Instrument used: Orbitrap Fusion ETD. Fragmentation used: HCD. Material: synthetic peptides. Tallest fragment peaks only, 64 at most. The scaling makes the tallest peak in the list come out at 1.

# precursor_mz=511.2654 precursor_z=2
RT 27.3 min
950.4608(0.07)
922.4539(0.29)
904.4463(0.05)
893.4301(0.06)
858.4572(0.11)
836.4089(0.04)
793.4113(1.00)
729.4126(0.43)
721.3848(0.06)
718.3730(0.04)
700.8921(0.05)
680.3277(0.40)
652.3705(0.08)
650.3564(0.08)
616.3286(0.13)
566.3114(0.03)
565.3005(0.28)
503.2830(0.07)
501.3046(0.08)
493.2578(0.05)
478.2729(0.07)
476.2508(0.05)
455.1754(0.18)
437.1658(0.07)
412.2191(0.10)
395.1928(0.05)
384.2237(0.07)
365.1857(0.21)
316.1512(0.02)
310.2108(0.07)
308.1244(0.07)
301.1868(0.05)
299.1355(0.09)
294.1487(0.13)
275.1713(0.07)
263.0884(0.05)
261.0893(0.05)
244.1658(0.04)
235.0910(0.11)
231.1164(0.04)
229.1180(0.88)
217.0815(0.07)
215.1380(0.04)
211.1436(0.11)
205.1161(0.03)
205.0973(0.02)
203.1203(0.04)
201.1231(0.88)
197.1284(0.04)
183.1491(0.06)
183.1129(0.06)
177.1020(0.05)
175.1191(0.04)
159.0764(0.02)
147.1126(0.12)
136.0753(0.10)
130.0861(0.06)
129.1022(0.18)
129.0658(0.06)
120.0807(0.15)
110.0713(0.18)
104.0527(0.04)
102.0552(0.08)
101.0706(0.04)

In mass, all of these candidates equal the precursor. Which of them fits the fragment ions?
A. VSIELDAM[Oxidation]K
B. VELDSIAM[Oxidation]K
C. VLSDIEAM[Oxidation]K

Candidate B. Matches (b and y ions) = 4 for A, 9 for B and 4 for C.

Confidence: 0.99
What each peak is:
imm(E)	102.0552
imm(M)	104.0527
y1-H2O	129.1022
y1-NH3	130.0861
y1	147.1126
a2	201.1231
b2	229.1180
y2	294.1487
y3-CH4SO	301.1868
internal LDS	316.1512
y3	365.1857
y4	478.2729
y5-CH4SO	501.3046
y5	565.3005
y5 13C	566.3114
y6-CH4SO	616.3286
y6	680.3277
y7-CH4SO	729.4126
y7	793.4113
y8-CH4SO	858.4572
y8-H2O	904.4463
y8	922.4539